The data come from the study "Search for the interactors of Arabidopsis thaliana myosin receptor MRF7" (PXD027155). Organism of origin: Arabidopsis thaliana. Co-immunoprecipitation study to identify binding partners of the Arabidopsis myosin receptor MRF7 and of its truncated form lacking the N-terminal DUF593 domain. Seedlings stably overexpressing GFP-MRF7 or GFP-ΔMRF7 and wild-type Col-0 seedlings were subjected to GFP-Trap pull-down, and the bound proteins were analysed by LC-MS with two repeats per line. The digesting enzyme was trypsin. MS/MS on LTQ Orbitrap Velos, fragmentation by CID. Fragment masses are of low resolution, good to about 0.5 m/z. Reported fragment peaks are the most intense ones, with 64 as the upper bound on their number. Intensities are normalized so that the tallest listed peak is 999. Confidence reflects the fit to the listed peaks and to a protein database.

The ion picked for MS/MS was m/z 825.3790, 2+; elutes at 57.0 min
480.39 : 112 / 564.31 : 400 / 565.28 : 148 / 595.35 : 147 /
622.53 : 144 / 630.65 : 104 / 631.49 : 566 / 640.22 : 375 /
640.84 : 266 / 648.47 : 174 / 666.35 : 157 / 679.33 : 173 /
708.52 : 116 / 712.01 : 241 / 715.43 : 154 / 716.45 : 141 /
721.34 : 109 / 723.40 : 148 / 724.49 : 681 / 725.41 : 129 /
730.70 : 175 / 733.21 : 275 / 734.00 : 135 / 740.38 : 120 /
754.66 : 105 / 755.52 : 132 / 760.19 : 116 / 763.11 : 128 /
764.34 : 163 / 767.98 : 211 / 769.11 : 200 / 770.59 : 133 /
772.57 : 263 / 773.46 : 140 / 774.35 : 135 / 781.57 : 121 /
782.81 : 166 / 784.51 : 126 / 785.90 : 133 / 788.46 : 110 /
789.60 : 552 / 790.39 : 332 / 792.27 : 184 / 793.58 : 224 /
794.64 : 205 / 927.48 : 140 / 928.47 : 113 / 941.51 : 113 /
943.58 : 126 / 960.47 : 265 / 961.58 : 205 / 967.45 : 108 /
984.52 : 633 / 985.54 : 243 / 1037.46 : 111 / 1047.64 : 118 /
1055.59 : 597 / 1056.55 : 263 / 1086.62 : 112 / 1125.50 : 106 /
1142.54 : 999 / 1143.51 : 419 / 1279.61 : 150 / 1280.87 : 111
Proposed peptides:
1) LAWHSAGTFDC[+71.0371]QSR (0.85)
Modifications: propionamide on C11
Calculated monoisotopic mass: 1648.7416 Da
Error: +1.1 ppm
Share of listed intensity explained: 38%
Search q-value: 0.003
Source protein: L-ascorbate peroxidase 1, cytosolic (APX1, Q05431)
Residues: 39-52
Protein's organism: Arabidopsis thaliana
Precursor neutral mass: 1648.743 Da
Order not shown by the fragments: L1-W3, T8-F9, C11-R14
Annotation:
480.39 : 112 <a4> / 564.31 : 400 <y4> / 565.28 : 148 <y4+i> / 595.35 : 147 <b5> /
622.53 : 144 <?> / 630.65 : 104 <?> / 631.49 : 566 <?> / 640.22 : 375 <y11(2+)> /
640.84 : 266 <?> / 648.47 : 174 <b6-H2O> / 666.35 : 157 <b6> / 679.33 : 173 <y5> /
708.52 : 116 <?> / 712.01 : 241 <?> / 715.43 : 154 <?> / 716.45 : 141 <?> /
721.34 : 109 <?> / 723.40 : 148 <b7> / 724.49 : 681 <?> / 725.41 : 129 <?> /
730.70 : 175 <?> / 733.21 : 275 <?> / 734.00 : 135 <?> / 740.38 : 120 <?> /
754.66 : 105 <?> / 755.52 : 132 <?> / 760.19 : 116 <?> / 763.11 : 128 <?> /
764.34 : 163 <?> / 767.98 : 211 <?> / 769.11 : 200 <?> / 770.59 : 133 <?> /
772.57 : 263 <?> / 773.46 : 140 <?> / 774.35 : 135 <?> / 781.57 : 121 <?> /
782.81 : 166 <?> / 784.51 : 126 <?> / 785.90 : 133 <?> / 788.46 : 110 <?> /
789.60 : 552 <?> / 790.39 : 332 <?> / 792.27 : 184 <?> / 793.58 : 224 <?> /
794.64 : 205 <?> / 927.48 : 140 <y7> / 928.47 : 113 <?> / 941.51 : 113 <?> /
943.58 : 126 <?> / 960.47 : 265 <?> / 961.58 : 205 <?> / 967.45 : 108 <?> /
984.52 : 633 <y8> / 985.54 : 243 <y8+i> / 1037.46 : 111 <?> / 1047.64 : 118 <?> /
1055.59 : 597 <y9> / 1056.55 : 263 <y9+i> / 1086.62 : 112 <b10> / 1125.50 : 106 <?> /
1142.54 : 999 <y10> / 1143.51 : 419 <y10+i> / 1279.61 : 150 <y11> / 1280.87 : 111 <?>